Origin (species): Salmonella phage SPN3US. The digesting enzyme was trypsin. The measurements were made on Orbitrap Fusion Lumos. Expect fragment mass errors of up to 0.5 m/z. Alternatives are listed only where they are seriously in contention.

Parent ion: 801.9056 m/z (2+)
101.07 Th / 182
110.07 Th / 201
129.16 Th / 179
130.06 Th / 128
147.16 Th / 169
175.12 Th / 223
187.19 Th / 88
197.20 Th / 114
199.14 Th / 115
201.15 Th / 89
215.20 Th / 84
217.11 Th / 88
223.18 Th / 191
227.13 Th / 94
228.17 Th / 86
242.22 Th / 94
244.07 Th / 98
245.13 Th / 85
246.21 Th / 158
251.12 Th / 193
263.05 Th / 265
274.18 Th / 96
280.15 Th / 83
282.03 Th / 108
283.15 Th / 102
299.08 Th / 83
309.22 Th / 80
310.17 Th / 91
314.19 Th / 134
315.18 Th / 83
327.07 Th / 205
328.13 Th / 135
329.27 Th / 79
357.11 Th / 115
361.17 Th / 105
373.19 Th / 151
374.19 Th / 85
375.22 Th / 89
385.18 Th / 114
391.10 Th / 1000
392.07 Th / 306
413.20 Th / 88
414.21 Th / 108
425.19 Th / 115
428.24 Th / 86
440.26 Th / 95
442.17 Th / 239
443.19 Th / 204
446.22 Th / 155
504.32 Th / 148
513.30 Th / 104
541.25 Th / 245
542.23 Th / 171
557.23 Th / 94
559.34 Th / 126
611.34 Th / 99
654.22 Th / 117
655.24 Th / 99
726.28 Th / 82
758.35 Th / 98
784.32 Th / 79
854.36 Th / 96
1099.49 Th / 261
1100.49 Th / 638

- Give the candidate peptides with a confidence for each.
  M(+15.99)DQLPSEQVIAEVK, probability 0.99

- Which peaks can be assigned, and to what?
  129.16 (y1-H2O), 147.16 (y1), 246.21 (y2), 263.05 (b2), 373.19 (b3-H2O), 375.22 (y3), 391.10 (b3), 392.07 (b3 13C), 428.24 (y4-H2O), 446.22 (y4), 504.32 (b4), 559.34 (y5), 1099.49 (y10)